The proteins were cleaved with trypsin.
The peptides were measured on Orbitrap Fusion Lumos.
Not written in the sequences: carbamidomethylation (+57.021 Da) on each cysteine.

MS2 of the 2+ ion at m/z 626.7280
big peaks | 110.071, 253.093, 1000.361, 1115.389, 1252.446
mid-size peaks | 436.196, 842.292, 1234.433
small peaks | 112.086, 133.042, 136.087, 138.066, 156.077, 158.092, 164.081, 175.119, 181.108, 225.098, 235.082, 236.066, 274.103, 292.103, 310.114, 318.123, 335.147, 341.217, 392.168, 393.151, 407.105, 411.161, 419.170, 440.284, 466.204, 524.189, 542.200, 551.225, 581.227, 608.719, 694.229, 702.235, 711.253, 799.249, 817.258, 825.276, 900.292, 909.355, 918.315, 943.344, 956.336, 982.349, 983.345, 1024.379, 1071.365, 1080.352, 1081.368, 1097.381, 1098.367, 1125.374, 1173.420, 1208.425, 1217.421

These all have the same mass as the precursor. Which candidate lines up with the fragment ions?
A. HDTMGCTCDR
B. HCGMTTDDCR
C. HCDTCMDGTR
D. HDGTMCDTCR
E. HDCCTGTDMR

Candidate D.

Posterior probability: 99%
Matched peaks:
ion	m/z
Imm-H	110.07
y8	1000.36
y9	1115.39
prec	1252.45
b2	253.09
y3	436.20
y6	842.29
y5	711.25
y7	943.34
b7	817.26
y1	175.12
y9-H2O	1097.38
y9-NH3	1098.37
b3-H2O	292.10
b4-H2O	393.15
y8-NH3	983.35
b2-H2O	235.08
y4	551.23
y8-H2O	982.35
b3	310.11
b4	411.16
y2-NH3	318.12
b5	542.20
a2	225.10
b7-H2O	799.25
y2	335.15
b5-H2O	524.19
y5-NH3	694.23
b8-H2O	900.29
y3-NH3	419.17
Imm-C(cam)	133.04
Imm-R-NH3	112.09
y1-NH3	158.09
b6	702.24
int. DGT	274.10
int. MCD	407.11